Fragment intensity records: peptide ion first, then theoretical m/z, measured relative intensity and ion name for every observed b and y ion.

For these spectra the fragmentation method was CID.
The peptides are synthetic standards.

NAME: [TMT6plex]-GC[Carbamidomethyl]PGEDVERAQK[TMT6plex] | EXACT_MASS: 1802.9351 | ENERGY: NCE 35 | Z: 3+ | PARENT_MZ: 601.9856
"mz","int","Annotation"
"287.192","20","b1"
"366.240","200","y4^2+"
"376.276","120","y1"
"430.761","20","y5^2+"
"447.222","140","b2"
"480.295","1000","y6^2+"
"504.334","80","y2"
"537.809","280","y7^2+"
"544.275","30","b3"
"575.371","210","y3"
"615.293","70","b9^2+"
"630.841","10","y9^2+"
"650.811","20","b10^2+"
"679.367","220","y10^2+"
"714.841","70","b11^2+"
"730.339","140","b5"
"731.473","50","y4"
"759.383","50","y11^2+"
"845.366","480","b6"
"944.435","30","b7"
"1073.477","50","b8"
"1074.610","30","y7"
$$$$

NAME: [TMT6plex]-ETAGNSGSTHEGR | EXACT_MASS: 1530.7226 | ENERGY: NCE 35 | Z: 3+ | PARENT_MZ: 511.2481
"mz","int","Annotation"
"175.119","156","y1"
"232.140","250","y2"
"249.625","344","y4^2+"
"300.148","281","y5^2+"
"343.664","156","y6^2+"
"359.213","62","b1"
"361.183","312","y3"
"372.175","312","y7^2+"
"415.691","438","y8^2+"
"460.260","62","b2"
"472.713","312","y9^2+"
"498.242","1000","y4"
"531.298","281","b3"
"586.281","125","b10^2+"
"587.266","62","y12^2+"
"588.319","344","b4"
"599.290","312","y5"
"650.802","500","b11^2+"
"679.313","156","b12^2+"
"686.322","281","y6"
"702.362","406","b5"
"743.343","281","y7"
"789.394","94","b6"
"830.375","156","y8"
"846.415","188","b7"
"1034.495","31","b9"
$$$$

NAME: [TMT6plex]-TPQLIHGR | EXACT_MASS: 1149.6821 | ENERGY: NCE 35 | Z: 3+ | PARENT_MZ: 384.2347
"mz","int","Annotation"
"175.119","30","y1"
"185.103","50","y3^2+"
"232.140","40","y2"
"241.645","40","y4^2+"
"298.187","20","y5^2+"
"331.218","30","b1"
"362.217","50","y6^2+"
"369.199","1000","y3"
"460.282","30","b6^2+"
"482.283","120","y4"
"488.793","60","b7^2+"
"556.329","110","b3"
"595.367","40","y5"
"669.413","100","b4"
"782.497","20","b5"
$$$$

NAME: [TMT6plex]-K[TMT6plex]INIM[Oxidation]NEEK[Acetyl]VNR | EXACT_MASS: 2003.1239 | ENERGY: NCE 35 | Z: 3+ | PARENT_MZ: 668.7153
"mz","int","Annotation"
"289.162","90","y2"
"294.218","150","b1^2+"
"350.760","180","b2^2+"
"388.230","120","y3"
"407.781","1000","b3^2+"
"408.714","160","y6^2+"
"464.323","650","b4^2+"
"465.736","100","y7^2+"
"537.841","290","b5^2+"
"539.253","180","y8^2+"
"558.336","440","y4"
"587.428","100","b1"
"594.862","300","b6^2+"
"595.795","140","y9^2+"
"652.817","40","y10^2+"
"659.384","500","b7^2+"
"687.378","300","y5"
"700.512","110","b2"
"723.905","500","b8^2+"
"808.958","580","b9^2+"
"814.555","120","b3"
"816.421","150","y6"
"858.492","350","b10^2+"
"915.513","550","b11^2+"
"927.639","120","b4"
"930.464","260","y7"
"1074.675","10","b5"
"1077.499","110","y8"
"1190.583","40","y9"
"1304.626","20","y10"
"1417.710","20","y11"
"1446.803","10","b8"
$$$$

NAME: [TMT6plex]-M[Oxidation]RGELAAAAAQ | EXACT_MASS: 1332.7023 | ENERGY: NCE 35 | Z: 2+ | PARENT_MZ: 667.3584
"mz","int","Annotation"
"218.114","40","y2"
"289.151","20","y3"
"360.188","30","y4"
"416.731","10","b5^2+"
"431.225","10","y5"
"452.250","60","b6^2+"
"479.259","50","y10^2+"
"487.768","70","b7^2+"
"502.262","10","y6"
"523.287","310","b8^2+"
"533.307","10","b2"
"558.805","700","b9^2+"
"594.324","1000","b10^2+"
"615.346","30","y7"
"719.371","30","b4"
"832.455","30","b5"
"903.492","50","b6"
"957.511","20","y10"
"974.529","60","b7"
"1045.566","80","b8"
"1116.603","100","b9"
"1187.640","110","b10"
$$$$

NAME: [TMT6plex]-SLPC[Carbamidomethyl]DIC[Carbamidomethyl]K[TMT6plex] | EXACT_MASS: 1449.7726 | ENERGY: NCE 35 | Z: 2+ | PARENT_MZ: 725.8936
"mz","int","Annotation"
"317.202","240","b1"
"376.276","80","y1"
"430.286","350","b2"
"511.254","40","y6^2+"
"536.306","140","y2"
"567.796","30","y7^2+"
"649.390","650","y3"
"687.370","30","b4"
"764.417","70","y4"
"802.397","630","b5"
"915.481","60","b6"
"924.448","50","y5"
"1021.501","1000","y6"
"1075.511","50","b7"
"1134.585","110","y7"
$$$$

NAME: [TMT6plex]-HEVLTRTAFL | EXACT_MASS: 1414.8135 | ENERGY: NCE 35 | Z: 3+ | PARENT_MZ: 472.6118
"mz","int","Annotation"
"248.639","60","b2^2+"
"279.170","80","y2"
"298.174","190","b3^2+"
"354.716","90","b4^2+"
"367.229","80","b1"
"405.240","10","b5^2+"
"411.248","40","y7^2+"
"451.255","30","y4"
"460.782","50","y8^2+"
"483.290","40","b6^2+"
"496.272","100","b2"
"533.814","30","b7^2+"
"569.333","430","b8^2+"
"595.340","100","b3"
"607.356","30","y5"
"642.867","1000","b9^2+"
"708.404","150","y6"
"821.488","160","y7"
"920.556","10","y8"
$$$$

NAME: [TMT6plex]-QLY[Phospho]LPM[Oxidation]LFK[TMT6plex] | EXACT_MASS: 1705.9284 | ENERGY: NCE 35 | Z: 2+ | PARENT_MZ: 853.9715
"mz","int","Annotation"
"358.229","430","b1"
"376.276","430","y1"
"471.313","250","b2"
"523.344","380","y2"
"636.428","350","y3"
"714.343","380","b3"
"783.464","80","y4"
"827.427","1000","b4"
"880.516","610","y5"
"924.479","30","b5"
"993.600","190","y6"
"1071.515","170","b6"
"1184.599","180","b7"
"1236.630","170","y7"
"1331.667","290","b8"
"1349.714","310","y8"
$$$$

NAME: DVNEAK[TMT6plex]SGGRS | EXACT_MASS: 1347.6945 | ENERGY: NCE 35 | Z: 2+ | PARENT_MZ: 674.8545
"mz","int","Annotation"
"376.194","20","y4"
"410.746","10","y6^2+"
"446.264","150","y7^2+"
"458.188","10","b4"
"463.226","30","y5"
"510.785","30","y8^2+"
"515.772","10","b8^2+"
"529.225","10","b5"
"567.807","80","y9^2+"
"617.341","1000","y10^2+"
"622.333","130","b10^2+"
"820.484","20","y6"
"886.483","50","b6"
"891.521","20","y7"
"973.515","20","b7"
"1030.537","10","b8"
$$$$

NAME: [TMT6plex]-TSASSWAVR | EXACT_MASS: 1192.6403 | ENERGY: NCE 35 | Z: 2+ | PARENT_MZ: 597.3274
"mz","int","Annotation"
"175.119","210","y1"
"274.187","80","y2"
"309.672","30","y5^2+"
"331.218","250","b1"
"345.224","70","y3"
"388.706","50","y7^2+"
"418.250","160","b2"
"432.222","20","y8^2+"
"489.287","160","b3"
"531.304","100","y4"
"576.319","700","b4"
"618.336","80","y5"
"663.351","440","b5"
"705.368","180","y6"
"776.405","210","y7"
"849.430","270","b6"
"863.437","610","y8"
"920.468","1000","b7"
"1019.536","650","b8"
$$$$

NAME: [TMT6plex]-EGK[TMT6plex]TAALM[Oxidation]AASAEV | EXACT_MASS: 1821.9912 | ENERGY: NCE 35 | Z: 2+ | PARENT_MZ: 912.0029
"mz","int","Annotation"
"359.213","30","b1"
"565.353","150","b7^2+"
"638.870","180","b8^2+"
"674.389","200","b9^2+"
"694.308","10","y7"
"709.908","360","b10^2+"
"753.424","360","b11^2+"
"773.492","40","b3"
"788.942","240","b12^2+"
"807.392","30","y8"
"853.463","1000","b13^2+"
"874.540","30","b4"
"945.577","50","b5"
"1016.614","90","b6"
"1129.698","100","b7"
"1276.734","40","b8"
"1347.771","20","b9"
"1418.808","20","b10"
"1464.793","20","y13"
$$$$

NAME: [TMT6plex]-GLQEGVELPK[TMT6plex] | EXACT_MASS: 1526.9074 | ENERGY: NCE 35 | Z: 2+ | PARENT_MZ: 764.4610
"mz","int","Annotation"
"287.192","60","b1"
"376.276","170","y1"
"400.276","110","b2"
"473.328","1000","y2"
"500.797","30","y7^2+"
"528.334","180","b3"
"586.413","280","y3"
"657.377","330","b4"
"714.398","140","b5"
"715.455","250","y4"
"813.467","210","b6"
"814.524","140","y5"
"871.545","290","y6"
"942.509","550","b7"
"1000.588","120","y7"
"1055.593","590","b8"
"1128.646","70","y8"
"1152.646","10","b9"
"1241.730","20","y9"
$$$$

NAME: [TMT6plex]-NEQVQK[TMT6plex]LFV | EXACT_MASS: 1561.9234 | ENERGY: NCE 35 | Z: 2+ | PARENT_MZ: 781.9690
"mz","int","Annotation"
"344.213","90","b1"
"473.256","190","b2"
"593.353","920","b6^2+"
"601.314","190","b3"
"610.366","20","y8^2+"
"649.895","960","b7^2+"
"700.383","170","b4"
"723.429","1000","b8^2+"
"735.497","140","y4"
"828.441","120","b5"
"863.555","170","y5"
"962.624","110","y6"
"1090.682","200","y7"
"1185.699","10","b6"
"1219.725","80","y8"
$$$$

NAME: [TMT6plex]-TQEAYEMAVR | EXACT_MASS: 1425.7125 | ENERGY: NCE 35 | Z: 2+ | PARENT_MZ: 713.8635
"mz","int","Annotation"
"274.187","34","y2"
"303.157","34","y5^2+"
"331.218","138","b1"
"345.224","69","y3"
"459.276","207","b2"
"476.265","811","y4"
"548.758","17","y9^2+"
"588.319","448","b3"
"605.308","69","y5"
"659.356","310","b4"
"768.371","138","y6"
"822.419","241","b5"
"839.408","500","y7"
"951.462","1000","b6"
"968.451","207","y8"
"1082.503","224","b7"
"1096.509","241","y9"
"1153.540","396","b8"
"1252.608","396","b9"
$$$$